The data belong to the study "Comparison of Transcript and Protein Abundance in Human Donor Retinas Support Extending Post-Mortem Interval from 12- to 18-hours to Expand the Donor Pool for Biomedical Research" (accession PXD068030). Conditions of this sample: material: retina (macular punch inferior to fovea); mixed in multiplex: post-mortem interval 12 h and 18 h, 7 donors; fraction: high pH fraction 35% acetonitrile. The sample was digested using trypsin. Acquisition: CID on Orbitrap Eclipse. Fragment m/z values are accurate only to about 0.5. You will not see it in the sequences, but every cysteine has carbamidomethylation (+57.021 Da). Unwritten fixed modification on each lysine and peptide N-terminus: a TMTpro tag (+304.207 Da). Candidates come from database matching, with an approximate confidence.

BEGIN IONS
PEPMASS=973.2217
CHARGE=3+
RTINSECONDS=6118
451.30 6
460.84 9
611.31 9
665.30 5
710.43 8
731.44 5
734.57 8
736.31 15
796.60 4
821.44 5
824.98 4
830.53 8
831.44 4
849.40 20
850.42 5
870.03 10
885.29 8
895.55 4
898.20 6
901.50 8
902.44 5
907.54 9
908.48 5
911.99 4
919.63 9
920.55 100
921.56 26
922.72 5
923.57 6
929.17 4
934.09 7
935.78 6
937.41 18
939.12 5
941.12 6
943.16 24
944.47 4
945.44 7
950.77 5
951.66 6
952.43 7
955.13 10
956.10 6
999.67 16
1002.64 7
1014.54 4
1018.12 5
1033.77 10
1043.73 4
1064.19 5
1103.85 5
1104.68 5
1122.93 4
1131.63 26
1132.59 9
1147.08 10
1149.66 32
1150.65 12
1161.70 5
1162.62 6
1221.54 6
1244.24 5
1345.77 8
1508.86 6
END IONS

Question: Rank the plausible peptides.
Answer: VLVDVATFPVYTM[Oxidation]GAIPIVCK, probability 0.99

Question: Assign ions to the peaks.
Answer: y1 at 451.30 | y5^2 at 460.84 | y2 at 611.31 | y3 at 710.43 | b4 at 731.44 | b5 at 830.53 | b5 isotope at 831.44 | b13-H2O^2 at 870.03 | b6 at 901.50 | b6 isotope at 902.44 | b14^2 at 907.54 | y5 at 920.55 | y5 isotope at 921.56 | b15-H2O^2 at 934.09 | b15^2 at 943.16 | b16^2 at 999.67 | b7 at 1002.64 | y6 at 1033.77 | y7 at 1104.68 | b8-H2O at 1131.63 | b8-H2O isotope at 1132.59 | b8 at 1149.66 | b8 isotope at 1150.65 | y8 at 1161.70 | b10 at 1345.77 | b11 at 1508.86

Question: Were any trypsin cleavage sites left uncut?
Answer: Zero missed sites.

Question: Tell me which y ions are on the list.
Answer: y1, y2, y3, y5, y6, y7 and y8.

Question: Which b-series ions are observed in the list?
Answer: b4, b5, b6, b7, b8, b10, b11, b14, b15 and b16.